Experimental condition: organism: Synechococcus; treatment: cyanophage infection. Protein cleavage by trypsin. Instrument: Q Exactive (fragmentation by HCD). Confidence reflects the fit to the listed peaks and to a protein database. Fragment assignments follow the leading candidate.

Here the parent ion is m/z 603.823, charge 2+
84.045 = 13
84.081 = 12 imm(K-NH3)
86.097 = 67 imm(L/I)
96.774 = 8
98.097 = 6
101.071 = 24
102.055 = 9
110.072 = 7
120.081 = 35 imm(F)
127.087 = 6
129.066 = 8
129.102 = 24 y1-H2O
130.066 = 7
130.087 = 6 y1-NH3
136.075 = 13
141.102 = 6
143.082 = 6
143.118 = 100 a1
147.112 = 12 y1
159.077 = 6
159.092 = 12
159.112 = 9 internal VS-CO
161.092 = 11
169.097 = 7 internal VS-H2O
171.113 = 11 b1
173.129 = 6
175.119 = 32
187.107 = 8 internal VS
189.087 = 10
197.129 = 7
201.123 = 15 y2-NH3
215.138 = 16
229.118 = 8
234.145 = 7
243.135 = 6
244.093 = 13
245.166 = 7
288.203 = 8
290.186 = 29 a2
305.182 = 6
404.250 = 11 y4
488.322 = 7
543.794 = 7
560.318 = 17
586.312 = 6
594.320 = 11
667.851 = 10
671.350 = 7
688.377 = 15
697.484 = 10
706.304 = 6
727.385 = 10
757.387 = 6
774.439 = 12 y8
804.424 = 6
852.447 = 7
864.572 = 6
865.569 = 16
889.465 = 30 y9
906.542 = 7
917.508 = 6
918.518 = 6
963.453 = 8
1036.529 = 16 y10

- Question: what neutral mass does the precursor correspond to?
  It is 1205.631 Da, since (m/z − 1.00728) × 2 gives that value.

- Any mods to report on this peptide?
  Yes: carbamidomethylation on the N-terminus.

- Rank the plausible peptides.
  (cam)-LFDGDVVSVAK
Probability: 85%
Next best: n/a

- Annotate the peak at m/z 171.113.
  Ion b1 is the peak at m/z 171.113: the first residue (L), charge 1+.